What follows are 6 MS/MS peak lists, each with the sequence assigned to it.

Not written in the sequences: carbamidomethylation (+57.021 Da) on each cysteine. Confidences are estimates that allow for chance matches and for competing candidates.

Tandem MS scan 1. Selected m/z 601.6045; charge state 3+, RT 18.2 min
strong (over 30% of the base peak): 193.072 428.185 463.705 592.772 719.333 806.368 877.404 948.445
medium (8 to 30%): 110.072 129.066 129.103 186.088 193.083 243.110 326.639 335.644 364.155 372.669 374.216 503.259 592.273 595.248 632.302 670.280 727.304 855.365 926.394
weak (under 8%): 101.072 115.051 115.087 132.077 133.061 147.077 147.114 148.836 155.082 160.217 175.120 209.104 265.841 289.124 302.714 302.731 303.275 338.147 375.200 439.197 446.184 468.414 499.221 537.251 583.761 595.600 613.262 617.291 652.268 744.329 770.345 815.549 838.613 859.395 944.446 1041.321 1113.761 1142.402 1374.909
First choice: HAETSSGGQAASSQ[Deamidated]EQAR
Posterior probability: 98%
Share of listed intensity explained: 67%
Protein: Filaggrin (FLG, P20930)
Matched peaks:
y1+ 175.120
y3+ 374.216
y4+ 503.259
y5+ 632.302
y6+ 719.333
y7+ 806.368
y8+ 877.404
y9+ 948.445
b2+ 209.104
b3+ 338.147
b4+ 439.197
b6+ 613.262
b7+ 670.280
b7++ 335.644
b8+ 727.304
b8++ 364.155
b9+ 855.365
b9++ 428.185
b10+ 926.394
b10++ 463.705
b11++ 499.221
y8-H2O+ 859.395
b6-H2O+ 595.248
b7-H2O+ 652.268
b7-H2O++ 326.639
precursor-H2O+++ 595.600
int(GG) 115.051
int(GQ) 186.088
int(GGQ) 243.110
imm(Q) 101.072
imm(H) 110.072

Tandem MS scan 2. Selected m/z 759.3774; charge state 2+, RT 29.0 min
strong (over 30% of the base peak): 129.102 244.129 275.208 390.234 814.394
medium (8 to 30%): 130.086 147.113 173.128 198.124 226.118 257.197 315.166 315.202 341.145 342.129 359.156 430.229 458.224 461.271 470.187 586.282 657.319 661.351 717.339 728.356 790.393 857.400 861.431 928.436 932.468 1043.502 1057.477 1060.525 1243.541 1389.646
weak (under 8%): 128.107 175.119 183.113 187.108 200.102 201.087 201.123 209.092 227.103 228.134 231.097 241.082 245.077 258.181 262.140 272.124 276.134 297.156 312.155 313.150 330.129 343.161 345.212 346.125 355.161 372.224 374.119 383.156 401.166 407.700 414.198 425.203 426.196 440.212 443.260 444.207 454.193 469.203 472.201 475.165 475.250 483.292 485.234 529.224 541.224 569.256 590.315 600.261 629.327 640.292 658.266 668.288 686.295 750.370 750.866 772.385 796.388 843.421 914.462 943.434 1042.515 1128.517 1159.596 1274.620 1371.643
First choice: KDDVQAAEAEAN[Deamidated]KK
Posterior probability: 99%
Share of listed intensity explained: 73%
Protein: Neuromodulin (GAP43, P17677)
Matched peaks:
y1+ 147.113
y2+ 275.208
y3+ 390.234
y4+ 461.271
y5+ 590.315
y6+ 661.351
y7+ 790.393
y8+ 861.431
y9+ 932.468
y10+ 1060.525
y11+ 1159.596
y12+ 1274.620
y13+ 1389.646
b2+ 244.129
b3+ 359.156
b4+ 458.224
b5+ 586.282
b6+ 657.319
b7+ 728.356
b8+ 857.400
b9+ 928.436
b10+ 1057.477
b11+ 1128.517
b12+ 1243.541
b13+ 1371.643
y1-H2O+ 129.102
y1-NH3+ 130.086
y2-H2O+ 257.197
y2-NH3+ 258.181
y3-H2O+ 372.224
y4-H2O+ 443.260
y7-H2O+ 772.385
y8-H2O+ 843.421
y9-H2O+ 914.462
y10-H2O+ 1042.515
y10-NH3+ 1043.502
b2-H2O+ 226.118
b2-NH3+ 227.103
b3-H2O+ 341.145
b3-NH3+ 342.129
b4-H2O+ 440.212
b5-NH3+ 569.256
b6-NH3+ 640.292
a4+ 430.229
a6+ 629.327
precursor-H2O++ 750.370
precursor-NH3++ 750.866
int(QA) 200.102
int(AE) 201.087
int(VQ) 228.134
int(AAE) 272.124
int(AN[Deamidated]K) 315.166
int(DDV) 330.129
int(DVQ) 343.161
int(AEAE) 401.166
int(DVQA) 414.198
int(EAN[Deamidated]K) 444.207

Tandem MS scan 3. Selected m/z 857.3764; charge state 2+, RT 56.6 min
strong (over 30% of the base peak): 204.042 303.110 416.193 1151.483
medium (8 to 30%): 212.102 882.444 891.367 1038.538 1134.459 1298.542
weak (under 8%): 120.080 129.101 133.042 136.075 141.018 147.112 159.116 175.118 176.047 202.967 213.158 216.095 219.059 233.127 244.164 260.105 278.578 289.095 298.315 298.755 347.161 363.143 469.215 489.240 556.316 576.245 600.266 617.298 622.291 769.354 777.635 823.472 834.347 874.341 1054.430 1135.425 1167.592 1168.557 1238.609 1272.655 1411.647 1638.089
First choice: [Carbamyl]-CVLFPYGGCQGNGNK
Posterior probability: 99%
Share of listed intensity explained: 74%
Protein: Protein AMBP (AMBP, P02760)
Matched peaks:
y1+ 147.112
y5+ 489.240
y6+ 617.298
y8+ 834.347
y9+ 891.367
y10+ 1054.430
y11+ 1151.483
y11++ 576.245
y12+ 1298.542
b1+ 204.042
b2+ 303.110
b3+ 416.193
y1-H2O+ 129.101
y6-NH3+ 600.266
y9-NH3+ 874.341
y11-NH3+ 1134.459
a1+ 176.047
int(VL) 213.158
int(CQ) 289.095
imm(F) 120.080
imm(C(cam)) 133.042
imm(Y) 136.075

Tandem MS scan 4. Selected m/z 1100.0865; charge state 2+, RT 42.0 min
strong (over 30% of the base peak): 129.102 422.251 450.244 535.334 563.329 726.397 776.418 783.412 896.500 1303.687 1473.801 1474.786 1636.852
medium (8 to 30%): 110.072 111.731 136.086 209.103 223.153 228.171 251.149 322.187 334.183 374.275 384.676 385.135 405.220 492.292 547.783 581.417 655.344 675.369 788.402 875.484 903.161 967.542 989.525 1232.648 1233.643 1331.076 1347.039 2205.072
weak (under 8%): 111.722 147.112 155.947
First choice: AGLAHLYGIAGSVNVTGDEVKK
Posterior probability: 99%
Share of listed intensity explained: 79%
Protein: Fructose-1,6-bisphosphatase isozyme 2 (FBP2, O00757)
Matched peaks:
y1+ 147.112
y3+ 374.275
y6+ 675.369
y7+ 776.418
y8+ 875.484
y9+ 989.525
y12+ 1232.648
y13+ 1303.687
y15+ 1473.801
y16+ 1636.852
b5+ 450.244
b6+ 563.329
b7+ 726.397
b8+ 783.412
b9+ 896.500
b10+ 967.542
y1-H2O+ 129.102
a5+ 422.251
a6+ 535.334
int(AH) 209.103
int(HL-CO) 223.153
int(VK) 228.171
int(HL) 251.149
int(LAH) 322.187
imm(H) 110.072
y12+ iso1 1233.643

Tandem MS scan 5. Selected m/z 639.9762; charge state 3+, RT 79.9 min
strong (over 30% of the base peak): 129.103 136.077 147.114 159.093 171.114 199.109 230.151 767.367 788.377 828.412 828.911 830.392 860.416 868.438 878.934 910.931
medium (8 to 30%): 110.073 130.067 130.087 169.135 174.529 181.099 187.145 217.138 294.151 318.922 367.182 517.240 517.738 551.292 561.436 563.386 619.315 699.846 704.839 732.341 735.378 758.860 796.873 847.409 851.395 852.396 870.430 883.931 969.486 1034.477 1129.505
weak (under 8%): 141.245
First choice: PTWALRPEDGEDKEM[Oxidation]K
Posterior probability: 90%
Share of listed intensity explained: 65%
Protein: Mitotic interactor and substrate of PLK1 (MISP, Q8IVT2)
Matched peaks:
y1+ 147.114
y2+ 294.151
y4+ 551.292
y7+ 852.396
y13++ 767.367
y14++ 860.416
y15++ 910.931
b2+ 199.109
y1-H2O+ 129.103
y1-NH3+ 130.087
y2-CH4SO+ 230.151
y10-CH4SO+ 1129.505
y13-NH3++ 758.860
y14-CH4SO++ 828.412
y14-H2O++ 851.395
y15-CH4SO++ 878.934
b2-H2O+ 181.099
b3-H2O+ 367.182
a2+ 171.114
imm(W) 159.093
y14-CH4SO++ iso1 828.911

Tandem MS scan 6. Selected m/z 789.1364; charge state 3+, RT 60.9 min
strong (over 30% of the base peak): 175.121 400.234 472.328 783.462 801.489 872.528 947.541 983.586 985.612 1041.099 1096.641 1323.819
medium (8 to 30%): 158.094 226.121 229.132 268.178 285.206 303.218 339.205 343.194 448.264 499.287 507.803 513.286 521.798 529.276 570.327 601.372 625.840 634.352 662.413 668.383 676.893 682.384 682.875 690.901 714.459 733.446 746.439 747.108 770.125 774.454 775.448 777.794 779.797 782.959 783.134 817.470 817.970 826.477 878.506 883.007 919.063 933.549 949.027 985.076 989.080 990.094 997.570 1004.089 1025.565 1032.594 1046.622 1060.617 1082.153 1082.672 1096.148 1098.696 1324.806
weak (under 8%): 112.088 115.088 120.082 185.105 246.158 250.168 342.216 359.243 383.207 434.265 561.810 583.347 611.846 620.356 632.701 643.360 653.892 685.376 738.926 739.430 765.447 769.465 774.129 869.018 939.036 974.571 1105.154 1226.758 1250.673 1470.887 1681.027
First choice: KRDERPLFPQILASIELLAR
Posterior probability: 99%
Share of listed intensity explained: 80%
Protein: Serine/threonine-protein kinase B-raf (BRAF, P15056)
Matched peaks:
y1+ 175.121
y2+ 246.158
y3+ 359.243
y4+ 472.328
y5+ 601.372
y6+ 714.459
y7+ 801.489
y8+ 872.528
y9+ 985.612
y10+ 1098.696
y11+ 1226.758
y12+ 1323.819
y12++ 662.413
y13+ 1470.887
y15+ 1681.027
y16++ 919.063
y17++ 983.586
y18++ 1041.099
y19+++ 746.439
b2+ 285.206
b3+ 400.234
b4+ 529.276
b5+ 685.376
b5++ 343.194
b7++ 448.264
b8++ 521.798
b9++ 570.327
b10++ 634.352
b11++ 690.901
b13++ 782.959
b14++ 826.477
b15++ 883.007
b16++ 947.541
b17++ 1004.089
b18++ 1060.617
b19++ 1096.148
y1-NH3+ 158.094
y2-NH3+ 229.132
y3-NH3+ 342.216
y12-NH3++ 653.892
y17-H2O++ 974.571
y18-NH3++ 1032.594
b2-NH3+ 268.178
b3-NH3+ 383.207
b8-NH3+ 1025.565
b8-NH3++ 513.286
b9-NH3++ 561.810
b10-NH3+ 1250.673
b10-NH3++ 625.840
b11-NH3++ 682.384
b12-NH3++ 738.926
b13-NH3++ 774.454
b14-H2O++ 817.470
b14-NH3++ 817.970
b16-NH3++ 939.036
precursor-H2O+++ 783.134
precursor-NH3+++ 783.462
int(PQ) 226.121
int(PQI) 339.205
imm(R-NH3) 112.088
imm(F) 120.082
b12-NH3++ iso1 739.430
b19++ iso1 1096.641

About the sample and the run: This sample is of Homo sapiens origin. Proteins were proteolysed with trypsin. Fragmentation technique: HCD.